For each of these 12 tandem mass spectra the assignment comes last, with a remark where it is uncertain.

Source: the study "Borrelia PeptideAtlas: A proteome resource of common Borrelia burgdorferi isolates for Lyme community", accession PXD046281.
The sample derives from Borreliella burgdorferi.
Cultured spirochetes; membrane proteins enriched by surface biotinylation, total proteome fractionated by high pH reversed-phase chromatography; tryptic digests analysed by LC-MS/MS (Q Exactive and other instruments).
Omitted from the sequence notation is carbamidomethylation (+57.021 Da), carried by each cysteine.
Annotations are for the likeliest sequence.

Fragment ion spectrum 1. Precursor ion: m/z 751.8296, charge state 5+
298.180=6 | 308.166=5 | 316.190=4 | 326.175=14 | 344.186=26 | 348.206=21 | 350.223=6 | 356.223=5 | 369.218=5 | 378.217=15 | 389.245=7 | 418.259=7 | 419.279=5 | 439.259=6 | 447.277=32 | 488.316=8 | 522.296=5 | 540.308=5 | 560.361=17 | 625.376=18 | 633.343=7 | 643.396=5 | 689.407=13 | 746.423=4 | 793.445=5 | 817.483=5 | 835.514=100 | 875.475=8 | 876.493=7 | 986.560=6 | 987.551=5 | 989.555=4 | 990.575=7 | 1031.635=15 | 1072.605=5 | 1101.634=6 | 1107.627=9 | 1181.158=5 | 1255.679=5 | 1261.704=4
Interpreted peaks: nothing assigned
Peptide candidates: none found

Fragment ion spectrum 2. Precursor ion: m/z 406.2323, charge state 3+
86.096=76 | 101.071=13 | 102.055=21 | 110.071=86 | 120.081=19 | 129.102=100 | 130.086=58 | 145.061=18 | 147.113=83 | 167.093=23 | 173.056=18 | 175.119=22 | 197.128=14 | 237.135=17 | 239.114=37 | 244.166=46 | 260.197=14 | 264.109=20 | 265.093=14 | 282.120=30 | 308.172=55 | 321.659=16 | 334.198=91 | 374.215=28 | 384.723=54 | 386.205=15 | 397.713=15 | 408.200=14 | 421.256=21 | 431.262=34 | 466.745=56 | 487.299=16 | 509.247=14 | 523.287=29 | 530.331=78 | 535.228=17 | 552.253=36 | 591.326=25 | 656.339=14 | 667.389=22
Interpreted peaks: nothing assigned
Peptide candidates: none found

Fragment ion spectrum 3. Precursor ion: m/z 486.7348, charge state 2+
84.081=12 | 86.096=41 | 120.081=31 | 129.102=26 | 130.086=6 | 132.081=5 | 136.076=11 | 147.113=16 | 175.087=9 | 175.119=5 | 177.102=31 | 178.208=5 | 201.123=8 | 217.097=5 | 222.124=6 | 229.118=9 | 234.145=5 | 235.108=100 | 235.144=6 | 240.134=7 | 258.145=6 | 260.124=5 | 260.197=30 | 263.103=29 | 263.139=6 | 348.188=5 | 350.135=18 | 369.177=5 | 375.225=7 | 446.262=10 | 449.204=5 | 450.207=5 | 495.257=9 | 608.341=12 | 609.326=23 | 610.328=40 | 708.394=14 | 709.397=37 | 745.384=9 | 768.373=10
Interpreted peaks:
- imm(K-NH3), 84.081
- imm(L/I), 86.096
- y1-H2O, 129.102
- y1-NH3, 130.086
- imm(Y), 136.076
- y1, 147.113
- y2-NH3, 201.123
- b2-H2O, 217.097
- b2, 235.108
- y4, 446.262
- y5, 609.326
Peptide candidates: {"AYEYN[Deamidated]IAK": "probable"}
PTMs: deamidation on N5 | Order not fixed by the main ion series: A1-Y2, N5-A7

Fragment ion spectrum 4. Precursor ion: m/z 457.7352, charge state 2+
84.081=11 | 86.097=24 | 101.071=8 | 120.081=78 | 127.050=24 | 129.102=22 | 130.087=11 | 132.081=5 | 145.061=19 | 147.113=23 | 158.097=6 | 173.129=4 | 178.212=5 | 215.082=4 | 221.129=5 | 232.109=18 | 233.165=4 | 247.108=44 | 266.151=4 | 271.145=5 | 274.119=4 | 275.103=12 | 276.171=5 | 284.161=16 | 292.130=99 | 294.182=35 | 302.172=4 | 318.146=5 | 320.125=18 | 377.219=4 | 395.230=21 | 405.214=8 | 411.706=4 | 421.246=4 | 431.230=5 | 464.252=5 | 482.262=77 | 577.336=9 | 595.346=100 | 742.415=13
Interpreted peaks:
- imm(K-NH3), 84.081
- imm(L/I), 86.097
- imm(F), 120.081
- y1-H2O, 129.102
- y1-NH3, 130.087
- y1, 147.113
- b3-H2O, 274.119
- y2-H2O, 276.171
- b3, 292.130
- y2, 294.182
- y3-H2O, 377.219
- y3, 395.230
Peptide candidates: {"FSGN[Deamidated]ITFK": "secure"}
PTMs: deamidation on N4 | Order not fixed by the main ion series: F1-G3, N4-I5

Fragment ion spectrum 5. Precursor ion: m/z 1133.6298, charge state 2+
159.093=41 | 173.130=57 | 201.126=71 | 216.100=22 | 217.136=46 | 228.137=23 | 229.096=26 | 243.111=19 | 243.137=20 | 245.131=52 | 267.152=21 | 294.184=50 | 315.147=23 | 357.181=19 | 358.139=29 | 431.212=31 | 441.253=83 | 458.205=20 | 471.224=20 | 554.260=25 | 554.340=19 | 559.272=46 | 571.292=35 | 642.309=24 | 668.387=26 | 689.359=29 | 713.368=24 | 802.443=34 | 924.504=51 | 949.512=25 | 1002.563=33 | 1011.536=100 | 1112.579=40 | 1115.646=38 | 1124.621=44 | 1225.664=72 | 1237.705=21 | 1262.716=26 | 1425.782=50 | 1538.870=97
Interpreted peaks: nothing assigned
Peptide candidates: no reliable match

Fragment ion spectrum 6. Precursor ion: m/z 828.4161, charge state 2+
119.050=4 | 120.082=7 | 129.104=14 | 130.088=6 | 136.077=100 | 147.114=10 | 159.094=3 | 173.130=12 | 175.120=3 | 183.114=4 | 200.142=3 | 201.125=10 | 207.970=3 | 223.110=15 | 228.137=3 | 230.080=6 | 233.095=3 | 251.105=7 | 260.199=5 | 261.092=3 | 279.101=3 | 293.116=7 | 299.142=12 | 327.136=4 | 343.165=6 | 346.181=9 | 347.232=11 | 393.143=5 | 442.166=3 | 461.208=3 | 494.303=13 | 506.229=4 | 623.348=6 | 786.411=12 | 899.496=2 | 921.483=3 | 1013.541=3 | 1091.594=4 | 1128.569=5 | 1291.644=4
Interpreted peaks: nothing assigned
Peptide candidates: no confident match

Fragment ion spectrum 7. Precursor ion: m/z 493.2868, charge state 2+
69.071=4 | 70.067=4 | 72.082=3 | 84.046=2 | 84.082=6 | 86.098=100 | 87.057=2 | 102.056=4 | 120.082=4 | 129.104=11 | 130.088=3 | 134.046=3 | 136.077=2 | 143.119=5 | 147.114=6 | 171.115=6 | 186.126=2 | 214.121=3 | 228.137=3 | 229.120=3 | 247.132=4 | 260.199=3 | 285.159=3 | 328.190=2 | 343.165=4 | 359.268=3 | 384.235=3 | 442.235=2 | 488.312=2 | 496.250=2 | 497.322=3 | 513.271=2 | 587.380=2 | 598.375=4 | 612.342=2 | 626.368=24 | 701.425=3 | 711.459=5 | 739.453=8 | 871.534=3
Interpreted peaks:
- imm(V), 72.082
- imm(K-NH3), 84.082
- imm(L/I), 86.098
- a1, 87.057
- y1-H2O, 129.104
- y1-NH3, 130.088
- internal-IG-CO, 143.119
- y1, 147.114
- internal-IG, 171.115
- b2, 228.137
- internal-VQ[Deamidated], 229.120
- y2, 260.199
- b3, 285.159
- internal-VVQ[Deamidated], 328.190
- internal-VQ[Deamidated]N, 343.165
- internal-VVQ[Deamidated]N, 442.235
- b6, 612.342
- y6, 701.425
- y8, 871.534
Peptide candidates: {"NIGVVQ[Deamidated]NLK": "uncertain", "NIGVVQN[Deamidated]LK": "outside chance"}
Too few site-determining ions to place the modification firmly.

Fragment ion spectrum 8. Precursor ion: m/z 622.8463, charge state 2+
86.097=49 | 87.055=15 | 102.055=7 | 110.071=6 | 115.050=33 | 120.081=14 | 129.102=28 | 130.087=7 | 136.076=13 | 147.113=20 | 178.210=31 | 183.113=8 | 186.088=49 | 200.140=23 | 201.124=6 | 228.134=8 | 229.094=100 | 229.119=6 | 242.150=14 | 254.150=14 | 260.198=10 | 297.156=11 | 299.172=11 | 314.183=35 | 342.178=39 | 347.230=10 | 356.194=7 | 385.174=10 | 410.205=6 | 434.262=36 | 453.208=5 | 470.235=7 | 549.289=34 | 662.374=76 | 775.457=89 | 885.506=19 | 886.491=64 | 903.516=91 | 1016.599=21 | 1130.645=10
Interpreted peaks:
- imm(L/I), 86.097
- y1-H2O, 129.102
- y1-NH3, 130.087
- y1, 147.113
- internal-SL-H2O, 183.113
- internal-SL, 201.124
- internal-N[Deamidated]I, 229.119
- internal-IQ, 242.150
- y2, 260.198
- y3, 347.230
- y4, 434.262
- y5, 549.289
- y6, 662.374
- y7, 775.457
- y8-H2O, 885.506
- y8-NH3, 886.491
- y8, 903.516
- y9, 1016.599
Peptide candidates: {"[Acetyl]-AN[Deamidated]IQILDSSLK": "probable"}
PTMs: acetylation on the N-terminus and deamidation on N2 | Order not fixed by the main ion series: A1-N2

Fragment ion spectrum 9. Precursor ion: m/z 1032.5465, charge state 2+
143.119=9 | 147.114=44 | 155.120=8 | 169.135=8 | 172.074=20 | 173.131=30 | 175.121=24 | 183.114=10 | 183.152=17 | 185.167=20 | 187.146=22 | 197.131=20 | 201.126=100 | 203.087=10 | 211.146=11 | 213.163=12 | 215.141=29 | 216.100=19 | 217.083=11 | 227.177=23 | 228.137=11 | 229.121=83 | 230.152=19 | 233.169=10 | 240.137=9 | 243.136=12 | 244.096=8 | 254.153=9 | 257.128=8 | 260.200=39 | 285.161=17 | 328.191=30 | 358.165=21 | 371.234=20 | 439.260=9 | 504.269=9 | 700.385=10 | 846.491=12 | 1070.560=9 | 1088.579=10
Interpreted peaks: nothing assigned
Peptide candidates: unassigned

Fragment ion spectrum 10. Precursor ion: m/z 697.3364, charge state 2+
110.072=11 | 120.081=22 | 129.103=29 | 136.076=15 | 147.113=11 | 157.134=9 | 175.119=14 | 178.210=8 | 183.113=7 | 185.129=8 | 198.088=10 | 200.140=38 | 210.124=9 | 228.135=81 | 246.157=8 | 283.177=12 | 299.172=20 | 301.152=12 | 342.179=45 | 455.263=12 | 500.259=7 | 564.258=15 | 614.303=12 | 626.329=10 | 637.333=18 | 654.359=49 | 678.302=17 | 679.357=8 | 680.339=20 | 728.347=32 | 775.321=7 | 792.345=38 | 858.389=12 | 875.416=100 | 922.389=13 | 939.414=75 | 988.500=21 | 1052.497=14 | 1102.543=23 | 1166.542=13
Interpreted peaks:
- imm(F), 120.081
- y1, 175.119
- y2, 246.157
- y5-CH4SO, 500.259
- y5, 564.258
- y6-CH4SO, 614.303
- y6, 678.302
- y7-CH4SO, 728.347
- y7-NH3, 775.321
- y7, 792.345
- y8-CH4SO, 875.416
- y8-NH3, 922.389
- y8, 939.414
- y9-CH4SO, 988.500
- y9, 1052.497
Peptide candidates: {"[Acetyl]-AIN[Deamidated]IFNNGNM[Oxidation]AR": "favoured", "[Acetyl]-AINIFNNGNM[Oxidation]AR isolated at M+1": "outside chance"}
The extra dalton could be deamidation or an isotope peak.

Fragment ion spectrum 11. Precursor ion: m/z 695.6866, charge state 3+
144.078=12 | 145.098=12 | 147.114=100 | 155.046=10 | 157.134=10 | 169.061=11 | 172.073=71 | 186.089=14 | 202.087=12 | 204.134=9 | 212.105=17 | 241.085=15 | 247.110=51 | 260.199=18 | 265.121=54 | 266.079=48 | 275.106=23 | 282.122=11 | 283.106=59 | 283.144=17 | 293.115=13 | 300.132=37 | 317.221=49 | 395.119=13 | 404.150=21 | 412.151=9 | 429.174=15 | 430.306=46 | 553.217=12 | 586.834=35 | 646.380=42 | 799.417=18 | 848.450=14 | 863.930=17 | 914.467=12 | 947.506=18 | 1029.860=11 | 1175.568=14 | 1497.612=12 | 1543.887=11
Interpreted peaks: nothing assigned
Peptide candidates: not identified

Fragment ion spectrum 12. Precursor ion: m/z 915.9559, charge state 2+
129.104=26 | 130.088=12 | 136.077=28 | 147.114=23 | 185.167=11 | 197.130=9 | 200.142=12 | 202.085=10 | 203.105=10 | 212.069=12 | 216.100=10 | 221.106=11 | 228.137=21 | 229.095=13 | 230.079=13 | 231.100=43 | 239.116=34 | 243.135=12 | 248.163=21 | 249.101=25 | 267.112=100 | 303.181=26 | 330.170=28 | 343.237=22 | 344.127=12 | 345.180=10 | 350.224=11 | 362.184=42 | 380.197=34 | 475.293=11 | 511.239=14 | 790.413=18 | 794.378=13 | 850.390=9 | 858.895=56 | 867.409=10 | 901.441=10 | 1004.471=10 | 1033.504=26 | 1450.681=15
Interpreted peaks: nothing assigned
Peptide candidates: unidentified